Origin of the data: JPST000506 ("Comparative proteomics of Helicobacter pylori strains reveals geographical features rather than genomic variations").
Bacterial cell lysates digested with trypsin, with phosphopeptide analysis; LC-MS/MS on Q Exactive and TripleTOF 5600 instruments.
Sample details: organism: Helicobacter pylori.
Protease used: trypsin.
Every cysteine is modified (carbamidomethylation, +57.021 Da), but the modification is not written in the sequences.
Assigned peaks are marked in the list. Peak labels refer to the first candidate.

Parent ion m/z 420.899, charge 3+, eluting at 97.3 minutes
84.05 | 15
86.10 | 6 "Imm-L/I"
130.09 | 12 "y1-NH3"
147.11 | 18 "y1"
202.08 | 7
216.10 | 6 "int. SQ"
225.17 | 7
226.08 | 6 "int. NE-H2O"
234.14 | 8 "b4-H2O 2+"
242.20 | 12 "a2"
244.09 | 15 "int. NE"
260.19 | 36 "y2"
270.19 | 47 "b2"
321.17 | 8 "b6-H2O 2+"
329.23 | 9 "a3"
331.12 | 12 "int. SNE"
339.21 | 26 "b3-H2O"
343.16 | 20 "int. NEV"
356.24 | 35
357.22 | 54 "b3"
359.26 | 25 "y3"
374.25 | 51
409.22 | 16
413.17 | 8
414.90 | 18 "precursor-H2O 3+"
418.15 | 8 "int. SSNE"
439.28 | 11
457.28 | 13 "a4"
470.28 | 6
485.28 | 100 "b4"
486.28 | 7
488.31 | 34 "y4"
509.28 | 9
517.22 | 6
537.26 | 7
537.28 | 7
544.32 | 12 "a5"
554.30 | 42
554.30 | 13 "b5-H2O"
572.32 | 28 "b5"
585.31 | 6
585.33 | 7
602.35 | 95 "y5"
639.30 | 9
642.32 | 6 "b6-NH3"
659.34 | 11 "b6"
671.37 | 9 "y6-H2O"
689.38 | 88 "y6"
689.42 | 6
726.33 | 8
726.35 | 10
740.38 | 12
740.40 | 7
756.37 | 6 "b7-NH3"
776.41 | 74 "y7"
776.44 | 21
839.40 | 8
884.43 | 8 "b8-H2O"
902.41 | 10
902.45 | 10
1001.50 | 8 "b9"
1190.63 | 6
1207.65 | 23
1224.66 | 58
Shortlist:
1. RLSQSSNEVIK - 98%
Elemental formula: C52H93N17O19
Monoisotopic mass: 1259.6834 Da
Matched intensity: 66%
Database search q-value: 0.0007
Precursor neutral mass: 1259.675 Da
Order taken from the database: R1-L2